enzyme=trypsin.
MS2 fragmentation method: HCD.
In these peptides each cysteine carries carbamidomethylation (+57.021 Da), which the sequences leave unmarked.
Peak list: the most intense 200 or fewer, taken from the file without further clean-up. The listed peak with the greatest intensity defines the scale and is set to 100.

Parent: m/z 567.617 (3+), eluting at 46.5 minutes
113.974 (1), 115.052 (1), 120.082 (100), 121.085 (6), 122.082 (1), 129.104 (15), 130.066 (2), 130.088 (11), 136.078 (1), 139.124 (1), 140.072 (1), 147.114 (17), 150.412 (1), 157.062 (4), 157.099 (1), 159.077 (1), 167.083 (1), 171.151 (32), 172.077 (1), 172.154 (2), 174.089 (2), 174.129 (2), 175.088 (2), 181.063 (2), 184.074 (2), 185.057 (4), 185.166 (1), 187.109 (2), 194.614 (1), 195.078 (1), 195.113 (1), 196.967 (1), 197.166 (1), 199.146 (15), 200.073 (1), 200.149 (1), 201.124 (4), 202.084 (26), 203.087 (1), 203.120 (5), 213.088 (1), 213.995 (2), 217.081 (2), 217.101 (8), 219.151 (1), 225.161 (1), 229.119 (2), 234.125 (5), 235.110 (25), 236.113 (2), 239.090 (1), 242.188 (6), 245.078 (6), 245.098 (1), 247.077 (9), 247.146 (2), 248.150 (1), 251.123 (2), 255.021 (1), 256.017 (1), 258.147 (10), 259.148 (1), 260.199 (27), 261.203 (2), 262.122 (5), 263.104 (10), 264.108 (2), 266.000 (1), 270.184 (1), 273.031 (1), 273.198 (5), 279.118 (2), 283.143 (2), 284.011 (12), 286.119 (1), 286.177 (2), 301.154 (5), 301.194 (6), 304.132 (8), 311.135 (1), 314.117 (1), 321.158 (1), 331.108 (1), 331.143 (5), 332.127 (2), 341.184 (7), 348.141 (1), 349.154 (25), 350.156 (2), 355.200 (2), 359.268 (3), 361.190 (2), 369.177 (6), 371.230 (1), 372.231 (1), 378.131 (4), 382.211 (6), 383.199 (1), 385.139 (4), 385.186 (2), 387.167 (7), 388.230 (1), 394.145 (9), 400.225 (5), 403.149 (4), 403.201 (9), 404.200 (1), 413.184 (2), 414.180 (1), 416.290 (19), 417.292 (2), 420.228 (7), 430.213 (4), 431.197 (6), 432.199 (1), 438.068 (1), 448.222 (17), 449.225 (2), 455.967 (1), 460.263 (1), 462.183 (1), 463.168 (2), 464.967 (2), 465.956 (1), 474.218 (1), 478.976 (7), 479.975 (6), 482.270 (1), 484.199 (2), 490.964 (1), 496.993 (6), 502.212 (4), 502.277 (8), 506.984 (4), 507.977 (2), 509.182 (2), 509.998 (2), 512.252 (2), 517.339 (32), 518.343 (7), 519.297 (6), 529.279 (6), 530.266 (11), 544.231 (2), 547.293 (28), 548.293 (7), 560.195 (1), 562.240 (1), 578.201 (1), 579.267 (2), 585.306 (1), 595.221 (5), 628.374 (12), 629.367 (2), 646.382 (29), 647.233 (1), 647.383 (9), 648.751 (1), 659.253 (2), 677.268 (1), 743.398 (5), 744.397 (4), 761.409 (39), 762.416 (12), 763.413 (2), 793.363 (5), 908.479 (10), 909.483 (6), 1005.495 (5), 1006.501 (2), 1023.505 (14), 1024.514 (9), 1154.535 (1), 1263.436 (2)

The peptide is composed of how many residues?
Peptide length = 15 residues.

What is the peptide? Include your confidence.
VVSNFMDFDETGVLK - very strong

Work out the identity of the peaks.
- imm F, 120.082
- imm F M+1, 121.085
- y1-H2O, 129.104
- y1-NH3, 130.088
- y1, 147.114
- int. GV, 157.099
- int. TG, 159.077
- a2, 171.151
- a2 M+1, 172.154
- int. SN-CO, 174.089
- int. SN-H2O, 184.074
- int. VS, 187.109
- b2, 199.146
- b2 M+1, 200.149
- int. SN, 202.084
- int. SN M+1, 203.087
- int. NF-CO, 234.125
- int. DF-CO, 235.110
- int. DF-CO M+1, 236.113
- y2-H2O, 242.188
- int. DE, 245.078
- int. MD, 247.077
- int. FM-CO, 251.123
- int. TGV, 258.147
- int. TGV M+1, 259.148
- y2, 260.199
- y2 M+1, 261.203
- int. NF, 262.122
- int. DF, 263.104
- int. DF M+1, 264.108
- int. GVL, 270.184
- int. FM, 279.118
- int. VSN-H2O, 283.143
- b3, 286.177
- int. VSN, 301.154
- int. SNF-H2O, 331.143
- int. SNF, 349.154
- int. SNF M+1, 350.156
- y3, 359.268
- int. TGVL, 371.230
- int. DFD, 378.131
- b4-H2O, 382.211
- b4-NH3, 383.199
- int. FMD, 394.145
- b4, 400.225
- int. DETG, 403.149
- y4, 416.290
- y4 M+1, 417.292
- int. VSNF, 448.222
- int. VSNF M+1, 449.225
- y9^2, 512.252
- y5, 517.339
- y5 M+1, 518.343
- a5, 519.297
- b5-H2O, 529.279
- b5-NH3, 530.266
- b5, 547.293
- b5 M+1, 548.293
- y6-H2O, 628.374
- y6, 646.382
- y6 M+1, 647.383
- y7-H2O, 743.398
- y7-H2O M+1, 744.397
- y7, 761.409
- y7 M+1, 762.416
- y7 M+2, 763.413
- b7, 793.363
- y8, 908.479
- y8 M+1, 909.483
- y9-H2O, 1005.495
- y9-H2O M+1, 1006.501
- y9, 1023.505
- y9 M+1, 1024.514

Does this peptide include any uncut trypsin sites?
It has none.

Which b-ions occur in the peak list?
b2, b3, b4, b5 and b7.

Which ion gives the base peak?
The peak at m/z 120.082 comes from imm F, that is, the immonium ion of phenylalanine.

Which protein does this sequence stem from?
Cytosolic 5'-nucleotidase 3A (NT5C3A, Q9H0P0), residues 226 to 240.